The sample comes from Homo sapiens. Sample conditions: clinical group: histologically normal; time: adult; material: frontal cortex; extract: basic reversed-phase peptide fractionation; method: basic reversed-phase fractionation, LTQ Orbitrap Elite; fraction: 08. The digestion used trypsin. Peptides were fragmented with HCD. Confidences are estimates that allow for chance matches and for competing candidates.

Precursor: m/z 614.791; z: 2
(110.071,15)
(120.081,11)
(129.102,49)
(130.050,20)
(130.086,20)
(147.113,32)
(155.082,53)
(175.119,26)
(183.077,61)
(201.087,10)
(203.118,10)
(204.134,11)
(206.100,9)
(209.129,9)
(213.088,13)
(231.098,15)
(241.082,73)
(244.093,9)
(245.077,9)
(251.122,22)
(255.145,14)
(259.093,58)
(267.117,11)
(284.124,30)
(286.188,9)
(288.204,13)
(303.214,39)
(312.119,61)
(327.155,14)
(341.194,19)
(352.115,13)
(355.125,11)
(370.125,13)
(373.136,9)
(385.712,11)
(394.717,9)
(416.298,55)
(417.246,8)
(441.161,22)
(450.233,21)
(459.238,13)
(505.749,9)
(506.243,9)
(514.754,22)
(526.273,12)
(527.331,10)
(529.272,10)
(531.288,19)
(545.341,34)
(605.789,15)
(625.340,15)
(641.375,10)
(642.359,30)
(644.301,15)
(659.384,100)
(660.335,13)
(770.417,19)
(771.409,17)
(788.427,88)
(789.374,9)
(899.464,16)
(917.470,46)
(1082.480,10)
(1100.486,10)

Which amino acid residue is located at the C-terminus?
K, that is, lysine.

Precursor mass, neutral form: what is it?
1227.567 Da, i.e. (m/z − 1.00728) × 2.

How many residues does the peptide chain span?
It has 10 residues.

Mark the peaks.
659.384 → y5+
788.427 → y6+
241.082 → internal EE-H2O
312.119 → b3+
183.077 → b2+
259.093 → internal EE
416.298 → y3+
155.082 → a2+
129.102 → y1-H2O+
917.470 → y7+
303.214 → y2+
545.341 → y4+
147.113 → y1+
284.124 → a3+
642.359 → y5-NH3+
514.754 → y8-H2O++
441.161 → b4+
450.233 → y7-H2O++
130.086 → y1-NH3+
770.417 → y6-H2O+
899.464 → y7-H2O+
605.789 → parent-H2O++
231.098 → internal EE-CO
459.238 → y7++
355.125 → internal EEN-H2O
385.712 → y6-H2O++
201.087 → internal AE
1082.480 → b9+
527.331 → y4-H2O+
641.375 → y5-H2O+
373.136 → internal EEN
394.717 → y6++
244.093 → internal EN
286.188 → y2-NH3+

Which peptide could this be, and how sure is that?
(pyro)-QAEEENELRK (99%)

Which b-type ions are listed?
b2, b3, b4 and b9.

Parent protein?
Formin-like protein 2 (FMNL2, Q96PY5), residues 983 to 992.

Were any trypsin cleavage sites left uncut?
The count is 1, after R9.

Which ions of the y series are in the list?
y1, y2, y3, y4, y5, y6 and y7.